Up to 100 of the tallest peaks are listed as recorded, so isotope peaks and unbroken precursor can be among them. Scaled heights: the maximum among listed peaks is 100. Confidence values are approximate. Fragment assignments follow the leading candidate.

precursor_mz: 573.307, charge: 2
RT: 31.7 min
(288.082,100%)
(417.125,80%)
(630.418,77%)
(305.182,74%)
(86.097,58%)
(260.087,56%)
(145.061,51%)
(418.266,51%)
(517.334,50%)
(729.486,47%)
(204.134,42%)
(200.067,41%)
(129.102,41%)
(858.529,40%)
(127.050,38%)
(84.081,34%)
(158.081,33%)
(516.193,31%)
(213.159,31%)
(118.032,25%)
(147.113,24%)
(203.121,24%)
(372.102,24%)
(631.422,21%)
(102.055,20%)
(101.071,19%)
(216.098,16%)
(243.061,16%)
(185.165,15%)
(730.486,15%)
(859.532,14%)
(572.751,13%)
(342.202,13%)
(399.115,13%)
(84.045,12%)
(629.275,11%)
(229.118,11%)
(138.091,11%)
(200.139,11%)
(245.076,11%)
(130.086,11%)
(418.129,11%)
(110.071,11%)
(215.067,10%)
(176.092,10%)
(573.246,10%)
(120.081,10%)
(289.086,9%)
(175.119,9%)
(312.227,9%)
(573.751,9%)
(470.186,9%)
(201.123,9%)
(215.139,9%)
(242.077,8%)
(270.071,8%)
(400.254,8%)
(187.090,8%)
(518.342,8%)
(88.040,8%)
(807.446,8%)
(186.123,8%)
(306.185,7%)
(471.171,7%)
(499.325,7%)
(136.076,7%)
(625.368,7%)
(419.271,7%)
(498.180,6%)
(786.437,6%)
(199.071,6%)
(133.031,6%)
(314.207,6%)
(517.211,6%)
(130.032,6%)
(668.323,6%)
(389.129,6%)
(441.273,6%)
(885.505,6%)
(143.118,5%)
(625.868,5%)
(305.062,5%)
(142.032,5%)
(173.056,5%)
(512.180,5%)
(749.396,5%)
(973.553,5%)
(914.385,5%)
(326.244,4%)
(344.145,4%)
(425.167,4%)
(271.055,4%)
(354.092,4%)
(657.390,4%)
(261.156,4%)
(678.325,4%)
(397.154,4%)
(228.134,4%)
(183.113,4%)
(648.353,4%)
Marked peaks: 147.11 -> y1 +K, 204.13 -> y2 +G, 305.18 -> y3 +T, 418.27 -> y4 +L, 517.33 -> y5 +V, 630.42 -> y6 +I, 729.49 -> y7 +V, 858.53 -> y8 +E, 973.55 -> y9 +D, 173.06 -> b1 +[+57.0215]-D, 288.08 -> b2 +D, 417.13 -> b3 +E, 516.19 -> b4 +V, 629.28 -> b5 +I, 129.10 -> y1-H2O, 130.09 -> y1-NH3, 186.12 -> y2-H2O, 400.25 -> y4-H2O, 499.33 -> y5-H2O, 270.07 -> b2-H2O, 399.12 -> b3-H2O, 498.18 -> b4-H2O, 145.06 -> a1, 260.09 -> a2, 389.13 -> a3, 185.17 -> int VI-CO, 201.12 -> int EV-CO, 213.16 -> int VI, 215.14 -> int LT, 229.12 -> int EV, 245.08 -> int DE, 312.23 -> int VIV, 314.21 -> int VLT, 326.24 -> int IVL, 342.20 -> int EVI, 344.15 -> int DEV, 441.27 -> int EVIV, 84.05 -> imm(E-H2O), 84.08 -> imm(K-NH3), 86.10 -> imm(L/I), 88.04 -> imm(D), 102.06 -> imm(E), 289.09 -> b2 isotope, 306.19 -> y3 isotope, 418.13 -> b3 isotope, 419.27 -> y4 isotope, 518.34 -> y5 isotope, 631.42 -> y6 isotope, 730.49 -> y7 isotope, 859.53 -> y8 isotope
Call: [+57.0215]-DDEVIVLTGK (0.65) or D[+57.0215]DEVIVLTGK (0.20)
Precursor neutral mass: 1144.599 Da

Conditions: Experimental condition: method: data-dependent acquisition. Proteolysis: trypsin. For these spectra the fragmentation method was HCD.